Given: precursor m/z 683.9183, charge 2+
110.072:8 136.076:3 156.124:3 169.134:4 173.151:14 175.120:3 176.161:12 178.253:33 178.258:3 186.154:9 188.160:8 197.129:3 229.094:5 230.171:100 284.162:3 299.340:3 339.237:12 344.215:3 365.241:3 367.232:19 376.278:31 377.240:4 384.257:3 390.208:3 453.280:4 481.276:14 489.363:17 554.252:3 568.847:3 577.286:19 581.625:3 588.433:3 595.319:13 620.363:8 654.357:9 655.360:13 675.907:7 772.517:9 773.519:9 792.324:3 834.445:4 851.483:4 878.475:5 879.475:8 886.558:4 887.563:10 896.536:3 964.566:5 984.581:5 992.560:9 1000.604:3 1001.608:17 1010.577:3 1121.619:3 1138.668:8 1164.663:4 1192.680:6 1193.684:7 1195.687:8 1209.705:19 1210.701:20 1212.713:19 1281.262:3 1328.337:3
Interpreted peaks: 376.278 y(1) | 489.363 y(2) | 588.433 y(3) | 772.517 y(5) | 886.558 y(6) | 1000.604 y(7) | 367.232 b(1) | 481.276 b(2) | 595.319 b(3) | 390.208 b(5)^2 | 878.475 b(6) | 339.237 a(1) | 453.280 a(2) | 284.162 int SPV | 110.072 imm(H) | 230.171 tag ion
Best match: (tmt)-HNNSPVLK(tmt)
Confidence: 0.99
Molecular formula: C55[13C]8H105N15[15N]2O16; Precursor error: +6.3 ppm; Cleavages seen: 6 of 7; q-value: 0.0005; Stretches of unproven order: S4-P5

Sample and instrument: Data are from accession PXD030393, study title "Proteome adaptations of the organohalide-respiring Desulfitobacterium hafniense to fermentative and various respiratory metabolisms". Species: Desulfitobacterium hafniense DCB-2. Desulfitobacterium hafniense strain DCB-2 was grown in six conditions (pyruvate fermentation and five respiratory combinations of electron donors: pyruvate, lactate, H2; and acceptors: fumarate, the organohalide 3-chloro-4-hydroxyphenylacetate) to identify proteins linked to each energy metabolism. Triplicate cultures (18 samples) were split over two TMT10plex sets with a pooled bridge channel, each set fractionated into 12 OFF-Gel fractions. The protease here was trypsin. Recorded with HCD fragmentation (instrument: Orbitrap Fusion Lumos).